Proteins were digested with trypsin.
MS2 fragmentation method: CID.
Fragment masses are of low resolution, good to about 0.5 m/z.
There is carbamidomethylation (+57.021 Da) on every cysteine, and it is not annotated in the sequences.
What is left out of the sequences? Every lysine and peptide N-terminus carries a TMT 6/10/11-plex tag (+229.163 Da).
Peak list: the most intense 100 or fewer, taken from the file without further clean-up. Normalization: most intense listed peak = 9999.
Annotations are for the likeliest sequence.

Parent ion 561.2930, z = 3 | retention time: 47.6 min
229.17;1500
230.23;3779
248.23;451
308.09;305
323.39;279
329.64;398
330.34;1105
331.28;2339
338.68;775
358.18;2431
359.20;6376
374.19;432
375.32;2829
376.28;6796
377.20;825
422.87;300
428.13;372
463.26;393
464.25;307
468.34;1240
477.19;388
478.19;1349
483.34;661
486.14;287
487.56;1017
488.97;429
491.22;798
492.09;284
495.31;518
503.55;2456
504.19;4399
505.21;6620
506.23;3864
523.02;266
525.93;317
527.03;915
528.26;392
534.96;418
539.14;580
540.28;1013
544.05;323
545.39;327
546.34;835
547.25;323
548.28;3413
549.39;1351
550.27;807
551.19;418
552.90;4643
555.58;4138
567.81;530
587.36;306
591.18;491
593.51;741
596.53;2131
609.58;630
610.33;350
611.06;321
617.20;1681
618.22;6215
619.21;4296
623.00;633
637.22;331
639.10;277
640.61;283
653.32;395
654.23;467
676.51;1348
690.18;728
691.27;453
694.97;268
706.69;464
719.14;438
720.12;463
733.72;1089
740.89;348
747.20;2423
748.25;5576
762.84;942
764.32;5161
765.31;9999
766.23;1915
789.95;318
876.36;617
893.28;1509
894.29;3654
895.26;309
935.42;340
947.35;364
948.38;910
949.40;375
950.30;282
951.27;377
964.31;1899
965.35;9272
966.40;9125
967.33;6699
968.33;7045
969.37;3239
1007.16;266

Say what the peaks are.
376.28 → y1+ +K
491.22 → y2+ +D
548.28 → y3+ +G
676.51 → y4+ +Q
747.20 → y5+ +A
374.19 → y5++
935.42 → b6+
468.34 → b6++
504.19 → b7++ +A
596.53 → b9++ +QG
358.18 → y1-H2O+
555.58 → precursor-H2O+++
492.09 → y2+ M+1
549.39 → y3+ M+1

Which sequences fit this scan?
FPSEMNAQGDK
Estimated probability: 98%